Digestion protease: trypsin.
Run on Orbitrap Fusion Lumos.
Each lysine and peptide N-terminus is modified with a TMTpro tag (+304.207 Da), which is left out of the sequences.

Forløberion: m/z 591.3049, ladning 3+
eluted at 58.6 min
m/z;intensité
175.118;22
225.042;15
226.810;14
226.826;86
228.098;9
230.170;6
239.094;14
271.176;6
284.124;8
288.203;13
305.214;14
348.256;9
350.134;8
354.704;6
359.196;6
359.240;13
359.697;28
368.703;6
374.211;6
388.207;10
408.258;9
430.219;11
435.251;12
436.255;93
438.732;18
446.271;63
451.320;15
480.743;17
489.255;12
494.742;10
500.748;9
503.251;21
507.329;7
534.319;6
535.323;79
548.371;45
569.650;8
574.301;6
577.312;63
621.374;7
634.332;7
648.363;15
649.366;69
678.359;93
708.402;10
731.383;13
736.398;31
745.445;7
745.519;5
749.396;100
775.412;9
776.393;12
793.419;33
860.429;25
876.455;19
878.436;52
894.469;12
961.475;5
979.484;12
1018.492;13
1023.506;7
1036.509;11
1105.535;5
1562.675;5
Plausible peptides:
- MVNSGTEATMSAIR: 99%
Modified residues: only the fixed ones
Chemical formula: C66[13C]7H127N19[15N]2O25S2
Precursor error: -0.0 ppm
Intensity explained: 67%
Backbone bonds with an ion: 13 of 13
Assignments: 175.118 y1, 271.176 y2-17, 288.203 y2, 305.214 tag ion, 359.240 y3, 408.258 a1, 436.255 b1, 446.271 y4, 507.329 a2, 535.323 b2, 577.312 y5, 621.374 a3, 649.366 b3, 678.359 y6, 708.402 a4, 731.383 y7-18, 736.398 b4, 749.396 y7, 775.412 b5-18, 776.393 b5-17, 793.419 b5, 860.429 y8-18, 876.455 b6-18, 878.436 y8, 894.469 b6, 961.475 y9-18, 979.484 y9, 1018.492 y10-18, 1023.506 b7, 1036.509 y10, 1105.535 y11-18